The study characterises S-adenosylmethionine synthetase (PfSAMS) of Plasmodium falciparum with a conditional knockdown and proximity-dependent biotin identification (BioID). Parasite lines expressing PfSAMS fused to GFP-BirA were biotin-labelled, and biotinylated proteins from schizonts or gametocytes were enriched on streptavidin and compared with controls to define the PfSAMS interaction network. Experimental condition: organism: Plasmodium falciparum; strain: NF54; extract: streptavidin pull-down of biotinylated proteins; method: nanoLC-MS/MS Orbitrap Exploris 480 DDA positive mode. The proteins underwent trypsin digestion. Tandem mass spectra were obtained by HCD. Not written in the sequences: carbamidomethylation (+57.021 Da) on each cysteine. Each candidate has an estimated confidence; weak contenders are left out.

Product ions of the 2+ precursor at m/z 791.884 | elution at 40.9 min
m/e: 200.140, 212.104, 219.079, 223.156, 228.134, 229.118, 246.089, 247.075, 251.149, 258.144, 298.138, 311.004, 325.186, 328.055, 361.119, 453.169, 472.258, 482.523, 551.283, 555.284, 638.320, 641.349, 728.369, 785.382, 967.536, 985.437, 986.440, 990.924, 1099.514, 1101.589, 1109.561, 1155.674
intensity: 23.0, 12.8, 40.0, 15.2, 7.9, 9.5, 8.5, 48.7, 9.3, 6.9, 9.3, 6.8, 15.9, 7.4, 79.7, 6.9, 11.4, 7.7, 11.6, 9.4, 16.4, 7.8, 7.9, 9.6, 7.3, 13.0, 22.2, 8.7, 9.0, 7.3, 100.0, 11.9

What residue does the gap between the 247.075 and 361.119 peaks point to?
The residue matching the gap of 114.044 is asparagine (N), residue mass 114.043.

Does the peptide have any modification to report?
No, there is none to report.

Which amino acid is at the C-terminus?
The residue is lysine (K).

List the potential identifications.
DMNIPNIFSFEQK (99%)

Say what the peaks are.
551.283: y4, 638.320: y5, 785.382: y6, 1109.561: y9, 555.284: y9++, 247.075: b2, 361.119: b3, 258.144: y2-NH3, 219.079: a2, 200.140: internal NI-CO, 212.104: internal PN, 228.134: internal NI, 246.089: internal MN, 325.186: internal NIP, 472.258: internal PNIF

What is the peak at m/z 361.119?
What appears at m/z 361.119 is b3, namely the first 3 residues (DMN), charge 1+.